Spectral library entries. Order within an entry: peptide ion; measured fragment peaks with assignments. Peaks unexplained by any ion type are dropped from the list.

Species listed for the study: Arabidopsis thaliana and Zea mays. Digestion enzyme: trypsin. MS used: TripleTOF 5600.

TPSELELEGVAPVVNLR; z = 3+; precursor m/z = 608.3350
217.081/9 internal SE;
402.249/14 y3;
501.316/28 y4;
528.270/23 b5;
600.381/33 y5;
657.292/23 b6;
697.441/100 y6;
768.490/50 y7;
899.431/15 b8;
938.443/19 b9-18;
956.441/42 b9;
1055.519/9 b10
Conf.: firm

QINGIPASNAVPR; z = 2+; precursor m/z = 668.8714
214.163/33 a2;
242.158/27 b2;
272.176/36 y2;
339.169/26 b3-17;
395.214/52 b4-18;
396.193/100 b4-17;
508.283/16 b5-18;
509.286/17 b5-17;
540.289/28 internal PASNAV;
643.371/21 y6;
714.413/16 y7;
811.446/19 y8;
924.535/20 y9;
981.569/14 y10;
1095.593/40 y11
Conf.: firm